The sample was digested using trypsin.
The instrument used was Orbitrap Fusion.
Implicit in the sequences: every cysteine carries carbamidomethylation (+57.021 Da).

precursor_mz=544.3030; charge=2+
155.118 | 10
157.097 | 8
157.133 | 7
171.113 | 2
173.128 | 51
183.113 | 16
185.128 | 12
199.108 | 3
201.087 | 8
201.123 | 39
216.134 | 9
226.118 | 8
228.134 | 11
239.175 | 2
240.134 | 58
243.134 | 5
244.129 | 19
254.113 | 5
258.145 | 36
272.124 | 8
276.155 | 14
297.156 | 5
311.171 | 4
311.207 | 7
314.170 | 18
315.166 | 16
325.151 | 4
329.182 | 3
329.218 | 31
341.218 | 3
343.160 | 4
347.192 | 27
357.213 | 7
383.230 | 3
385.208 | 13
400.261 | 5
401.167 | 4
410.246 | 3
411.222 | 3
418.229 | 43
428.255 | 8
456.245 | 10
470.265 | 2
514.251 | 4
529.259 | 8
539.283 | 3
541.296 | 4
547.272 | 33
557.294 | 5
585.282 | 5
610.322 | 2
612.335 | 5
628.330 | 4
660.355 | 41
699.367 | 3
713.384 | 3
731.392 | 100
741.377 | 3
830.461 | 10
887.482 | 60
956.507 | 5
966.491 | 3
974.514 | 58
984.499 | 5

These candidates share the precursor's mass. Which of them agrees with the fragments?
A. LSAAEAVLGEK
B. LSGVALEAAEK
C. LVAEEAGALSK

Choice B, LSGVALEAAEK. The counts of b and y ions that match are 4 for A, 13 for B and 2 for C.

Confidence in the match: confident, 99%
Interpreted peaks: 731.392 = y7, 887.482 = y9, 240.134 = b3-H2O, 974.514 = y10, 173.128 = a2, 418.229 = y4, 660.355 = y6, 201.123 = b2, 258.145 = b3, 547.272 = y5, 329.218 = a4, 347.192 = y3, 244.129 = SGV internal, 314.170 = ALE internal, 183.113 = b2-H2O, 315.166 = SGVA internal, 276.155 = y2, 385.208 = ALEA internal, 185.128 = AL internal, 228.134 = GVA internal, 830.461 = y8, 428.255 = b5, 201.087 = EA internal, 272.124 = EAA internal, 226.118 = SGV-H2O internal, 157.097 = GV internal, 529.259 = y5-H2O, 157.133 = AL-CO internal, 357.213 = b4, 243.134 = LE internal, 956.507 = y10-H2O, 254.113 = EAA-H2O internal, 401.167 = EAAE internal, 329.182 = y3-H2O, 713.384 = y7-H2O, 341.218 = GVAL internal, 171.113 = VA internal